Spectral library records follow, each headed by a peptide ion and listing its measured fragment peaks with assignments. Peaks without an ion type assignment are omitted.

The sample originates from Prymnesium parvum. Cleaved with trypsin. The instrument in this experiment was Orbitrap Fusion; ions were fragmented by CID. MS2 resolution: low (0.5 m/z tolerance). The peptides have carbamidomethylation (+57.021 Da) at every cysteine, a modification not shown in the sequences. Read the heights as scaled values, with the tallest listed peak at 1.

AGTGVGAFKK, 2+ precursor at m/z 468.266
147.2: 0.06 "y1";
230.2: 0.04 "b3";
269.1: 0.04 "b4-H2O";
275.2: 0.03 "y2";
287.3: 0.03 "b4";
353.7: 0.03 "y7++";
368.2: 0.13 "b5-H2O";
369.2: 0.03 "b5-H2O M+1";
386.2: 0.08 "b5";
395.3: 0.12 "b9++ or y8-H2O++";
404.3: 0.21 "y3-H2O or y8++";
422.3: 0.05 "y3";
423.3: 0.02 "y3 M+1";
425.3: 0.03 "b6-H2O";
432.8: 0.11 "y9++";
459.3: 1.00 "prec-H2O++";
493.3: 0.04 "y4";
496.2: 0.05 "b7-H2O";
532.3: 0.03 "y5-H2O";
550.4: 0.33 "y5";
551.4: 0.12 "y5 M+1";
643.4: 0.07 "b8-H2O";
644.3: 0.03 "b8-H2O M+1";
649.4: 0.07 "y6";
650.4: 0.03 "y6 M+1";
661.4: 0.02 "b8";
706.5: 0.12 "y7";
771.4: 0.02 "b9-H2O";
789.4: 0.08 "b9";
807.4: 0.06 "y8";
808.5: 0.03 "y8 M+1"
Probability correct: 0.99

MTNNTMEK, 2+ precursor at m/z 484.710
147.2: 0.08 "y1";
205.1: 0.17 "a2";
233.1: 0.28 "b2";
276.2: 0.15 "y2";
347.1: 0.09 "b3";
407.2: 0.05 "y3";
476.2: 1.00 "prec-H2O++";
622.2: 0.10 "y5";
736.3: 0.53 "y6";
737.3: 0.25 "y6 M+1";
805.3: 0.05 "b7-NH3";
822.4: 0.10 "b7";
837.3: 0.26 "y7"
Probability correct: 0.99

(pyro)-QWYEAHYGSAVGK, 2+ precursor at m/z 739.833
303.2: 0.15 "y3";
374.4: 0.05 "y4";
409.8: 0.07 "y8++";
433.1: 0.11 "a3";
445.3: 0.06 "y9++";
461.2: 0.38 "b3 or y5";
500.7: 0.09 "b8-H2O++ or y10-H2O++";
509.8: 0.10 "y10++ or b8++";
518.4: 0.80 "y6";
590.2: 0.28 "b4";
591.2: 0.31 "y11++";
661.3: 0.09 "b5";
681.4: 1.00 "y7";
730.8: 0.48 "prec-H2O++";
770.3: 0.15 "a6";
798.3: 0.57 "b6";
818.5: 1.00 "y8";
889.4: 0.60 "y9";
933.5: 0.06 "a7";
961.4: 0.58 "b7";
1018.5: 0.33 "y10";
1087.5: 0.09 "b9-H2O";
1105.4: 0.12 "b9";
1176.5: 0.17 "b10";
1247.7: 0.05 "a11";
1275.6: 0.83 "b11";
1332.6: 0.20 "b12"
Probability correct: 0.99

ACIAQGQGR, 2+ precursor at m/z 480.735
175.2: 0.13 "y1";
215.1: 0.16 "y2-NH3 or b2-NH3";
232.2: 0.76 "y2";
273.2: 0.05 "y5++";
345.2: 0.43 "b3";
360.2: 0.09 "y3";
365.2: 0.07 "y7++";
416.3: 0.32 "b4";
417.2: 0.91 "y4";
418.2: 0.08 "y4 M+1";
445.2: 0.13 "y8++";
472.2: 1.00 "prec-H2O++";
544.2: 0.24 "b5";
545.3: 0.52 "y5";
546.3: 0.09 "y5 M+1";
616.3: 0.80 "y6";
617.3: 0.28 "y6 M+1";
729.4: 0.64 "y7"
Probability correct: 0.99